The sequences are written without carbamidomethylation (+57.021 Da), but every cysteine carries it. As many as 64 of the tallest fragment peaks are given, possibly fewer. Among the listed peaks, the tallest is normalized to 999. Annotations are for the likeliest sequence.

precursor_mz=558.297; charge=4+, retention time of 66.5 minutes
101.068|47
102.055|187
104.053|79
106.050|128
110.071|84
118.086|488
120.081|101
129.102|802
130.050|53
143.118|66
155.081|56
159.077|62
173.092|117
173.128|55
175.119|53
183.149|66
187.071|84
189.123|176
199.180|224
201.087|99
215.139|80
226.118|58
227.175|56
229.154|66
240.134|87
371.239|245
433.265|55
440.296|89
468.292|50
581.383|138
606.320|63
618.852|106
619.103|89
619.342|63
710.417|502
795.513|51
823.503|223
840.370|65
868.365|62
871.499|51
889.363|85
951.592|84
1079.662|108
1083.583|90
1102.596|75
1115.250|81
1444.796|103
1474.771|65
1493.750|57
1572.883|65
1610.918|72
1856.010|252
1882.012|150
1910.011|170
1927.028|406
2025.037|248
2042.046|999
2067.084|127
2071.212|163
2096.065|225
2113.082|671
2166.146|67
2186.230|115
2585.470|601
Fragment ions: 118.086 = y1, 189.123 = y2, 371.239 = b3, 468.292 = b4, 581.383 = b5, 710.417 = b6, 823.503 = b7, 951.592 = b8, 1079.662 = b9, 1610.918 = b13, 1856.010 = b15, 619.342 = b15^3+, 1927.028 = b16, 2042.046 = b17, 2113.082 = b18, 1910.011 = b16-NH3, 2025.037 = b17-NH3, 2096.065 = b18-NH3, 440.296 = a4, 795.513 = a7, 159.077 = int(AD-CO), 187.071 = int(AD), 215.139 = int(LT), 102.055 = imm. E, 104.053 = imm. M
Putative peptide: RLTPLELKQKCKDMNADAV
Reliability: 99%
Molecular formula: C94H164N28O30S2; Monoisotopic mass: 2229.1610 Da; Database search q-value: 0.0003; Order not shown by the fragments: R1-T3, K10-D13, M14-N15

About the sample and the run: The specimen is from Mus musculus. Enzyme field: none; sample not digested. Instrument: Q Exactive.